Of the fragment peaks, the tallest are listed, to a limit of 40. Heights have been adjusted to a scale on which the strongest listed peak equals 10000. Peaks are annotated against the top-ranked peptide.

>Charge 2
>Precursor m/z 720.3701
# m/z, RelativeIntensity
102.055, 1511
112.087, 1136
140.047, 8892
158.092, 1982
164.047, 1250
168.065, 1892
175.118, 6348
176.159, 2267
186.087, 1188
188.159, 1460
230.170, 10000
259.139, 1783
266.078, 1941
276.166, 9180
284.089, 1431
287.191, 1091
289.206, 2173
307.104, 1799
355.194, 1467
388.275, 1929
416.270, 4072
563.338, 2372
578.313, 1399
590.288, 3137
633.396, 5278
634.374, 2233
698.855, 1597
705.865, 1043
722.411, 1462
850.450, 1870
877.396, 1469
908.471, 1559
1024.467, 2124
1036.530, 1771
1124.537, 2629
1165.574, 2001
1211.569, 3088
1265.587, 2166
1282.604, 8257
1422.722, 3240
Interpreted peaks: 102.055: imm E, 112.087: imm R-NH3, 158.092: y1-NH3, 175.118: y1, 230.170: intact tag, 259.139: y2-NH3, 276.166: y2, 289.206: a1, 388.275: a2, 416.270: b2, 563.338: b3, 590.288: y5, 634.374: b4, 850.450: b6, 877.396: y8, 1024.467: y9
Match: [TMT6plex]-SVFASEGQETR [0.99]
Modified residues: a TMT 6/10/11-plex tag on the N-terminus
Molecular formula: C58[13C]4H99N16[15N]O22
Mass error: +0.1 ppm
Matched intensity: 47%
Bonds covered: 6 of 10
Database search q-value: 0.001
Source protein: VWFA domain-containing protein (NEMVEDRAFT_v1g207953, A7S7E3)
Residues: 5269-5279
Precursor neutral mass: 1438.726 Da
Order not shown by the fragments: S1-V2, S5-E6, G7-E9

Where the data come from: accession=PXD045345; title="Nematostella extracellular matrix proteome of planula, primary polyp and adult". Sample origin: Nematostella vectensis. Conditions of this sample: material: decellularized mesoglea (extracellular matrix). Proteolytic enzyme: trypsin. Run on Q Exactive.